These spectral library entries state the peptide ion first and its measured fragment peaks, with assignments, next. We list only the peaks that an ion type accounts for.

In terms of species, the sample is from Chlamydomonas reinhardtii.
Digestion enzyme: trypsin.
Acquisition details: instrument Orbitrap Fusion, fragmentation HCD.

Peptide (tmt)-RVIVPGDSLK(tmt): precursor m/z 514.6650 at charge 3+
966.604   11 b7+; 845.492   52 y6+; 748.446   29 y5+; 697.496   33 b4+;
691.419   14 y4+; 680.469   17 b4-NH3+; 669.502   14 a4+; 598.424   8 b3+;
581.397   21 b3-NH3+; 576.392   64 y3+; 527.318   16 b8++; 508.660   9 precursor-H2O+++;
489.361   24 y2+; 483.802   83 b7++; 423.250   32 y6++; 397.778   12 b5++;
376.276   100 y1+; 349.249   21 b4++; 299.717   12 b3++; 270.109   10 internal-PGD;
230.170   40 tag ion
Est. probability: 99%